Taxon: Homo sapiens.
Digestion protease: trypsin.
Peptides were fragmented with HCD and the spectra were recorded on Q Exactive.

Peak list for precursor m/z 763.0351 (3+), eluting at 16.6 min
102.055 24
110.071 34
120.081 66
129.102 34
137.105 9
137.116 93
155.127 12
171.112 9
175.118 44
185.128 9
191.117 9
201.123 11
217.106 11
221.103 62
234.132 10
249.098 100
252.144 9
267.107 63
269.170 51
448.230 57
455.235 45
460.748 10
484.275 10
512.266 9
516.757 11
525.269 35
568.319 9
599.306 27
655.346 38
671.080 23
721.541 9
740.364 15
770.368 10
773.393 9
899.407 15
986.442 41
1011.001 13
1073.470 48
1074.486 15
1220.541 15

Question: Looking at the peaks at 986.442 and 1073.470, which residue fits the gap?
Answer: The gap equals 87.028 and corresponds to serine (S), which has a residue mass of 87.032.

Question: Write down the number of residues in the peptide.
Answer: A total of 20 residues.

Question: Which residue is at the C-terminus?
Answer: Lysine (K).

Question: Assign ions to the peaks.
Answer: 249.098 (b2-H2O), 137.116 (y1-H2O), 120.081 (imm. F), 267.107 (b2), 269.170 (y2), 1073.470 (y10), 455.235 (y4), 986.442 (y9), 655.346 (y6), 525.269 (b9-H2O++), 110.071 (imm. H), 599.306 (b5-H2O), 102.055 (a1), 899.407 (y8), 1220.541 (y11), 1011.001 (y18++), 155.127 (y1), 201.123 (internal SL), 770.368 (y7), 484.275 (b4-H2O), 171.112 (internal LG), 252.144 (y2-NH3), 568.319 (y5)

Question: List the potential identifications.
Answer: EHK[Label:13C(6)15N(2)]VDK[Label:13C(6)15N(2)]NEAFSSEDSLGENK[Label:13C(6)15N(2)]
Est. probability: 0.99

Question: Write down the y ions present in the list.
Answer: y1, y2, y4, y5, y6, y7, y8, y9, y10, y11 and y18.

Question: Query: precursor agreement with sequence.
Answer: From the calculated m/z, 763.0348, an error of +0.4 ppm follows.

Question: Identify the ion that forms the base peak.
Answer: That peak, m/z 249.098, is b2-H2O: the first 2 residues (EH), charge 1+ after loss of water.

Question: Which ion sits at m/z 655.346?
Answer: m/z: 655.346 | Ion: y6 | Description: the last 6 residues (SLGENK), charge 1+